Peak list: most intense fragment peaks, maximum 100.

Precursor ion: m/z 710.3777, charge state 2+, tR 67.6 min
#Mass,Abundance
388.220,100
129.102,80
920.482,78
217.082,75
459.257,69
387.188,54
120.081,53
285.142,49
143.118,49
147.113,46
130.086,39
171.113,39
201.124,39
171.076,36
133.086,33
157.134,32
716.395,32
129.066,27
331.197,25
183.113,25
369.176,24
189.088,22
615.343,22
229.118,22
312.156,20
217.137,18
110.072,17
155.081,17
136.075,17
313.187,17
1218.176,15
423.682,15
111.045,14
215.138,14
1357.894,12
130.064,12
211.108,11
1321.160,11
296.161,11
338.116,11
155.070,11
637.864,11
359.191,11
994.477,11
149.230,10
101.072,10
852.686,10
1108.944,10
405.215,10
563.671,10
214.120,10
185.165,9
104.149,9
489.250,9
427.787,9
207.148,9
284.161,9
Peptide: TDIGIGFTGVAGPSK
Assignment confidence: 99%
Elemental formula: C63H102N16O21; Calculated mass: 1418.7405 Da; Share of listed intensity explained: 67%; Cleavages seen: 9 of 14; Protein: Putative competence-damage inducible protein (cinA, A0A0B6ARR7); Protein's organism: Priestia megaterium; Stretches of unproven order: T1-D2, I3-G4, G6-F7, G9-V10, P13-S14
Interpreted peaks:
* 147.113 = y1
* 331.197 = y3
* 388.220 = y4
* 459.257 = y5
* 615.343 = y7
* 716.395 = y8
* 920.482 = y10
* 217.082 = b2
* 387.188 = b4
* 129.102 = y1-H2O
* 130.086 = y1-NH3
* 313.187 = y3-H2O
* 312.156 = b3-H2O
* 369.176 = b4-H2O
* 189.088 = a2
* 359.191 = a4
* 101.072 = int(AG-CO)
* 129.066 = int(AG)
* 143.118 = int(IG-CO)
* 155.081 = int(GP)
* 171.113 = int(IG)
* 201.124 = int(DI-CO)
* 229.118 = int(DI)
* 405.215 = int(FTGV)
* 120.081 = imm F

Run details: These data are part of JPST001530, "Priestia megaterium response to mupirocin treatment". The sample is from Priestia megaterium NBRC 15308 = ATCC 14581. Proteins were proteolysed with trypsin. Note that the instrument was Q Exactive.